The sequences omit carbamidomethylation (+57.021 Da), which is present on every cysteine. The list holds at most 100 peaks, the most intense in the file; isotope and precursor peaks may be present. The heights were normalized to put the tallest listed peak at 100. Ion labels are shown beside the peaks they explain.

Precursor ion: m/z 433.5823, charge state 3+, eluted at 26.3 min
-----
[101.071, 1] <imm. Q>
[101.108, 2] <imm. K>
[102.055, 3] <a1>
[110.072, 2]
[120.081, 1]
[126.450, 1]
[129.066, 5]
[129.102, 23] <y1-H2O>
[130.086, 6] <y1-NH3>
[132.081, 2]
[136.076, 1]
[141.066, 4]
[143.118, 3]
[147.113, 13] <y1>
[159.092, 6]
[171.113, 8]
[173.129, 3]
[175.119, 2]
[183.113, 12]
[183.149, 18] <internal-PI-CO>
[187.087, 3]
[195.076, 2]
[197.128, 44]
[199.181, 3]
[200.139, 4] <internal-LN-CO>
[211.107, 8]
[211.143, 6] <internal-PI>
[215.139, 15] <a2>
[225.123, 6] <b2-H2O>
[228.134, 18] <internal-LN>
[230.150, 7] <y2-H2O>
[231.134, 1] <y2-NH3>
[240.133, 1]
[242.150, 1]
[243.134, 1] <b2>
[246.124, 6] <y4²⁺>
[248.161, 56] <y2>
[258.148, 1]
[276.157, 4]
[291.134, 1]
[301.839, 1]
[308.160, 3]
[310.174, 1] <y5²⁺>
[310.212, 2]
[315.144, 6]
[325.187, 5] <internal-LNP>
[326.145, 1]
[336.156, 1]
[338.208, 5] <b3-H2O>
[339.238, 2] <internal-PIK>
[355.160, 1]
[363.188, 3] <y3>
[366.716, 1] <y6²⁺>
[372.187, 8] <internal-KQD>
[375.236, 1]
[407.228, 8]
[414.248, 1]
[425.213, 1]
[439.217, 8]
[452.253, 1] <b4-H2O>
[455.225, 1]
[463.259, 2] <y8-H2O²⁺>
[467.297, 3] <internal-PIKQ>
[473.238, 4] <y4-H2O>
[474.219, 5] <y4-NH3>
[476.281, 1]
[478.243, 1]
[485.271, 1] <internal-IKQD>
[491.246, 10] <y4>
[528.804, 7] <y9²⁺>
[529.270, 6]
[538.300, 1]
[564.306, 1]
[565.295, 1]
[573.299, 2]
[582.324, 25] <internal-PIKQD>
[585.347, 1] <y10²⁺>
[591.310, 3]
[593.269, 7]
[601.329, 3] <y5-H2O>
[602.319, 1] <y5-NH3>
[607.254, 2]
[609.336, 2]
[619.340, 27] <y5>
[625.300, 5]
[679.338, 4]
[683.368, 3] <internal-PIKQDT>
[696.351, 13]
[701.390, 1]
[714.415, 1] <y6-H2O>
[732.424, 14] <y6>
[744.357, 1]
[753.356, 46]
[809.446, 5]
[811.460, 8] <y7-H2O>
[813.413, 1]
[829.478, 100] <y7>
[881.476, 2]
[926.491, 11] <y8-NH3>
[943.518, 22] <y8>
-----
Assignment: ELLNPIKQDTK [99%]
Modified residues: none
Calculated monoisotopic mass: 1297.7242 Da
Matched intensity: 64%
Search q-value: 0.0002
Organism: Sordaria macrospora
Observed mass: 1297.725 Da

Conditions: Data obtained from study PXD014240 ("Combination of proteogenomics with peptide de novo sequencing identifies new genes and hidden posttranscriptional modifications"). organism=Sordaria macrospora. Proteins were subjected to digestion with trypsin.